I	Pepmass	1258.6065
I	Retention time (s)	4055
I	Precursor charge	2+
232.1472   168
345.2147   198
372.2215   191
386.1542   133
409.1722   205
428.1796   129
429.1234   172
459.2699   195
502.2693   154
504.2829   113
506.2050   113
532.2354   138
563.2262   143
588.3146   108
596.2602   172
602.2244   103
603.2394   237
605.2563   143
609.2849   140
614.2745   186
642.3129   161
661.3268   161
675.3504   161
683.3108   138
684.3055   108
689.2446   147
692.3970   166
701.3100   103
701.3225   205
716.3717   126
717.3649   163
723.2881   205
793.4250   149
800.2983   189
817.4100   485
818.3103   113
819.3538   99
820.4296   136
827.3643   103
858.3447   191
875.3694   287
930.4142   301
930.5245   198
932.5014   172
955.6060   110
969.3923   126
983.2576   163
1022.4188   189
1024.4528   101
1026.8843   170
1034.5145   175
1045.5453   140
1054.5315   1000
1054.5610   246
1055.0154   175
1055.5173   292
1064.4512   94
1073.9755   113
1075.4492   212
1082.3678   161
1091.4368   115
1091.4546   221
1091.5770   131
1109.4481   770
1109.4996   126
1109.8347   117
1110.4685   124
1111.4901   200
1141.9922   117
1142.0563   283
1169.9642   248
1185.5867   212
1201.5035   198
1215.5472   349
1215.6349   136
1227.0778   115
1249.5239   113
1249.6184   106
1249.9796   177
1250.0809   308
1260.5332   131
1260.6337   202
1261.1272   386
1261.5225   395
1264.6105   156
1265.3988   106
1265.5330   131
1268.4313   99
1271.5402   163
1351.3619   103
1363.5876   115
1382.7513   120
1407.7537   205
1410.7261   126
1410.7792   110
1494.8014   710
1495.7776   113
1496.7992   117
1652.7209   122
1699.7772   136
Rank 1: SFC(+71.04)PGGTDSVSPPPSVITQENLGR
Match confidence: fairly confident
Calculated monoisotopic mass: 2515.2013 Da
Precursor mass error: -1.1 ppm
Bond coverage: 9 of 23
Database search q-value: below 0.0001
Protein: (E3-independent) E2 ubiquitin-conjugating enzyme (UBE2O, Q9C0C9)
Organism: Homo sapiens
Measured neutral mass: 2515.198 Da
Stretches of unproven order: S1-C3, G6-V10, P12-I17, N21-R24
Assigned peaks:
mz,ion
459.2699,y4
588.3146,y5 +E
716.3717,y6 +Q
817.4100,y7 +T
1407.7537,y13
1494.8014,y14 +S
1054.5315,y21^2
506.2050,b4
563.2262,b5 +G
1022.4188,b10
1109.4481,b11 +S
1699.7772,b17
1045.5453,y21-H2O^2
818.3103,b8-H2O
1091.4546,b11-H2O
1249.6184,prec-H2O^2
1250.0809,prec-NH3^2
428.1796,int PGGTD

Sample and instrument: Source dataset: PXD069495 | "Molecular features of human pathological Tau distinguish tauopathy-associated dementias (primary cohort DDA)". Taxon: Homo sapiens. Cleaved with trypsin. Instrument = timsTOF Pro.